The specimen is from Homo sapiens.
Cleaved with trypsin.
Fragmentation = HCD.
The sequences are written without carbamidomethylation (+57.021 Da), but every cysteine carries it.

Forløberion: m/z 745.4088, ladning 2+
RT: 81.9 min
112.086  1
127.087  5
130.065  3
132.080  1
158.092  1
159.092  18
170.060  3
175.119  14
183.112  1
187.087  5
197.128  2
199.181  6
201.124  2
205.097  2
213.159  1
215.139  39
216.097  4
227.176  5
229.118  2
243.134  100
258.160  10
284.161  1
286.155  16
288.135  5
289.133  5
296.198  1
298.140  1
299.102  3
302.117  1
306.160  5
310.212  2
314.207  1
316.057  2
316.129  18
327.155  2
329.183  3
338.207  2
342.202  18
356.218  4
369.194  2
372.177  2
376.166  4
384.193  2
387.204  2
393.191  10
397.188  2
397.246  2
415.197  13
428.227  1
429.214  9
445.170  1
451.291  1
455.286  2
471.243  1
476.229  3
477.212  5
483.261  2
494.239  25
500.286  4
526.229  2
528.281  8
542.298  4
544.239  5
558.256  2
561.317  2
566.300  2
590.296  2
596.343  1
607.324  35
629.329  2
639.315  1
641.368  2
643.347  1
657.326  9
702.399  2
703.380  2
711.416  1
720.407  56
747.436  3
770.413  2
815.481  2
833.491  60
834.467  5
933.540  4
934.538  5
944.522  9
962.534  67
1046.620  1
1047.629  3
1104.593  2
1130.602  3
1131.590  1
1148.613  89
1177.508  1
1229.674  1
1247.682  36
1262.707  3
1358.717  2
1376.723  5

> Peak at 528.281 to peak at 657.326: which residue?
They sit 129.045 apart, and that matches glutamate (E) (residue mass 129.043).

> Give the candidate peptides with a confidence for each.
* LEVWEILLTSMR (0.99)

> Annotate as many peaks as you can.
243.134 → b2
1148.613 → y9
962.534 → y8
833.491 → y7
720.407 → y6
215.139 → a2
1247.682 → y10
607.324 → y5
494.239 → y4
316.129 → WE internal
342.202 → b3
159.092 → Imm-W
286.155 → VW internal
175.119 → y1
415.197 → EVW internal
258.160 → VW-CO internal
393.191 → y3
429.214 → WEI internal
944.522 → y8-H2O
657.326 → b5
528.281 → b4
199.181 → IL-CO internal
1376.723 → y11
544.239 → EVWE internal
227.176 → IL internal
288.135 → WE-CO internal
477.212 → y4-NH3
306.160 → y2
289.133 → y2-NH3
376.166 → y3-NH3
542.298 → WEIL internal
356.218 → EIL internal
500.286 → a4
1130.602 → y9-H2O
476.229 → y4-H2O
566.300 → y9-NH3++
629.329 → a5
229.118 → EV internal
702.399 → y6-H2O
815.481 → y7-H2O
201.124 → EV-CO internal
397.188 → EVW-H2O internal
1358.717 → y11-H2O
770.413 → b6
703.380 → y6-NH3
338.207 → EIL-H2O internal
590.296 → y5-NH3
158.092 → y1-NH3
1229.674 → y10-H2O
314.207 → a3
112.086 → Imm-R-NH3
1131.590 → y9-NH3
639.315 → b5-H2O